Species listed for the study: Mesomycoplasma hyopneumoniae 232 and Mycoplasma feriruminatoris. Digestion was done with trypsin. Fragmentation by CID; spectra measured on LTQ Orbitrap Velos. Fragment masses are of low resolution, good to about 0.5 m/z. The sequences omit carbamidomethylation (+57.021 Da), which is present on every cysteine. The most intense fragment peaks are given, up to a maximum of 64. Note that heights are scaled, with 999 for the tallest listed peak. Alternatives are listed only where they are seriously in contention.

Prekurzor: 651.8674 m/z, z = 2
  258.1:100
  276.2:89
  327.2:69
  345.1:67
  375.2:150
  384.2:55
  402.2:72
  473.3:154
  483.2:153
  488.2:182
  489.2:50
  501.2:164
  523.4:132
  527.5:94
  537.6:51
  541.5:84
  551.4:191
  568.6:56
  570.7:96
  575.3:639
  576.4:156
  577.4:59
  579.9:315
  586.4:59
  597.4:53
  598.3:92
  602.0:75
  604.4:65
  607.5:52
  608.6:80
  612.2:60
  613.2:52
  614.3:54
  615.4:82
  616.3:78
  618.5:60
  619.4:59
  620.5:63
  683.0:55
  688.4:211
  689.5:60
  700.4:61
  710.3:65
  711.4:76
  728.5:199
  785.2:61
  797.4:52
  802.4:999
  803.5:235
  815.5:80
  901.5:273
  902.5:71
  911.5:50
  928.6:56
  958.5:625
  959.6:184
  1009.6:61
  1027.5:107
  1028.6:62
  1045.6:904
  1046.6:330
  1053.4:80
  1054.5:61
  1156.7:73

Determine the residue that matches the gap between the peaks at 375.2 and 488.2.
The gap amounts to 113.0; the matching residue is leucine or isoleucine (L/I) at residue mass 113.1.

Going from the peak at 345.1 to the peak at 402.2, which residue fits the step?
Here the gap is 57.1, a match for glycine (G) with its residue mass of 57.0.

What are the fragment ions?
- y2 +EK, 276.2
- y3 +V, 375.2
- y4 +L, 488.2
- y5 +S, 575.3
- y6 +I, 688.4
- y7 +N, 802.4
- y8 +V, 901.5
- y9 +G, 958.5
- y10 +S, 1045.6
- y10^2, 523.4
- y11^2 +I, 579.9
- b3 +SGI, 258.1
- b4 +S, 345.1
- b5 +G, 402.2
- b6 +V, 501.2
- b7 +N, 615.4
- b8 +I, 728.5
- b9 +S, 815.5
- b10 +L, 928.6
- b11 +V, 1027.5
- b12 +E, 1156.7
- b4-H2O, 327.2
- b5-H2O, 384.2
- b6-H2O, 483.2
- b7-H2O, 597.4
- b7-NH3, 598.3
- b8-H2O, 710.3
- b8-NH3, 711.4
- b9-H2O, 797.4
- b10-NH3, 911.5
- b11-H2O, 1009.6
- a6, 473.3
- a8, 700.4
- y4 M+1, 489.2
- y5 M+1, 576.4
- y6 M+1, 689.5
- y7 M+1, 803.5
- y8 M+1, 902.5
- y9 M+1, 959.6
- y10 M+1, 1046.6

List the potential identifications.
SGISGVNISLVEK
ID confidence: very strong

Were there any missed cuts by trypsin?
No site was missed.

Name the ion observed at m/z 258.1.
m/z 258.1 = b3; the first 3 residues (SGI), charge 1+.

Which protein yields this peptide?
Lipoprotein (mhp465, Q600J0, Mesomycoplasma hyopneumoniae), residues 278 to 290.